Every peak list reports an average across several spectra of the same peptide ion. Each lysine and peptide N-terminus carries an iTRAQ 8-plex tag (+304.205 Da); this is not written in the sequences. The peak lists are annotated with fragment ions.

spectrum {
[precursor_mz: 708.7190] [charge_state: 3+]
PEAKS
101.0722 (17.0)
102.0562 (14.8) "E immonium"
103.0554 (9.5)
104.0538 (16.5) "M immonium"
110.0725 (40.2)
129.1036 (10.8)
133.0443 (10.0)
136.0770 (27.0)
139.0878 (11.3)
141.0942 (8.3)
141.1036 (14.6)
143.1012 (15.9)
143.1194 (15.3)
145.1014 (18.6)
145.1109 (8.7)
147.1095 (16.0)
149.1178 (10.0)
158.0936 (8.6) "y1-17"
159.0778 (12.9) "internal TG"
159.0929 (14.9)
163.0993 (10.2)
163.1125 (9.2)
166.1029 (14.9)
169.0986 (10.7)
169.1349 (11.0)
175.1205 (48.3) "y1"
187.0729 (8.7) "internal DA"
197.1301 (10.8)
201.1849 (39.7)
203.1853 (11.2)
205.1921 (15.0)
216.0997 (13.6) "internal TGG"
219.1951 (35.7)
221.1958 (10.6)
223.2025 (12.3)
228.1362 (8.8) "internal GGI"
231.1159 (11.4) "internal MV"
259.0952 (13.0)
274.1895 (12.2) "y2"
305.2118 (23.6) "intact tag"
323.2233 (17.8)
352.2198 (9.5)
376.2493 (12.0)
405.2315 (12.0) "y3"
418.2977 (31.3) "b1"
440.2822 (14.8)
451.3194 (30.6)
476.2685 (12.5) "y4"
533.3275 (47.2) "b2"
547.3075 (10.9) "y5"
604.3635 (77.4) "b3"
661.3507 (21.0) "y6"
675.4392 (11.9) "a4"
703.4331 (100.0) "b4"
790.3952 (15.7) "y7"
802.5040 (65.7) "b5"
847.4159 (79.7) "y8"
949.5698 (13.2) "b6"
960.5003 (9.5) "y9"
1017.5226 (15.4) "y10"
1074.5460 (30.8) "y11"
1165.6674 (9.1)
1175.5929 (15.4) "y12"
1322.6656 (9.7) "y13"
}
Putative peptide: LDAVVFTGGIGENAAMVR [99%]
PTMs: only the fixed ones
Calculated mass: 2123.1352 Da
Cleavages seen: 17 of 17
Order taken from the database: none

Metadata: Organism(s): Escherichia coli. Ion dissociation was performed by HCD.